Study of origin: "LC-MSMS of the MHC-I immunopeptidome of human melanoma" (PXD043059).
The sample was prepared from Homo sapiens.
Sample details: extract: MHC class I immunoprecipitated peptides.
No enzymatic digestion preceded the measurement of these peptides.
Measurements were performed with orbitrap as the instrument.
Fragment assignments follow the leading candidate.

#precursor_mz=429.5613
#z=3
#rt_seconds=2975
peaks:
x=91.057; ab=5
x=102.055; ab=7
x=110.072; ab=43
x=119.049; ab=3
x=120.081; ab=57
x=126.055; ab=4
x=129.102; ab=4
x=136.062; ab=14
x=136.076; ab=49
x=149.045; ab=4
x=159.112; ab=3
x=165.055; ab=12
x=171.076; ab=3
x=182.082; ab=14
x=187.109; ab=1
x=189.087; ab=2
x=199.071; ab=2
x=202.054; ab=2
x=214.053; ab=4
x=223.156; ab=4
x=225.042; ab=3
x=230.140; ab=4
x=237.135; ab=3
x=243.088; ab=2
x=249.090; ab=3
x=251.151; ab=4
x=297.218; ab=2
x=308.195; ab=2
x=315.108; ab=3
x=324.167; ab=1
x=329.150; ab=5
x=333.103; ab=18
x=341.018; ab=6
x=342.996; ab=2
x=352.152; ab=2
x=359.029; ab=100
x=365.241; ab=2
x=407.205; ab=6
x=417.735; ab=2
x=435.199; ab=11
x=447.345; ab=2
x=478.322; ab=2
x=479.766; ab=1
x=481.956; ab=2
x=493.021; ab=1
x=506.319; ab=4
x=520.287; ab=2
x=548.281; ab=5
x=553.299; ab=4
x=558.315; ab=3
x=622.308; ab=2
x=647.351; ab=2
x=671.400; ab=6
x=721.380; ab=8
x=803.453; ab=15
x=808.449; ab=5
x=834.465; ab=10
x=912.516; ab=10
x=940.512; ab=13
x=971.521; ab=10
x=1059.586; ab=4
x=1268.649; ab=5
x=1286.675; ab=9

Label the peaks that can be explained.
- a1, 102.055
- Imm-H, 110.072
- Imm-F, 120.081
- Imm-Y, 136.076
- int. SV-28, 159.112
- y1, 182.082
- int. SV, 187.109
- a2, 189.087
- b2-18, 199.071
- int. HL-28, 223.156
- int. VH, 237.135
- int. HL, 251.151
- int. SVH, 324.167
- y2, 329.150
- y6^2+, 417.735
- b4-18, 435.199
- b8^2+, 479.766
- int. HLVR, 506.319
- b5-18, 548.281
- b9^2+, 553.299
- y4, 622.308
- b6-18, 647.351
- y5, 721.380
- b7-18, 803.453
- y6, 834.465
- b8-18, 940.512
- y7, 971.521

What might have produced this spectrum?
ESVHLVRHFY, probability 99%

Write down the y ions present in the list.
y1, y2, y4, y5, y6 and y7.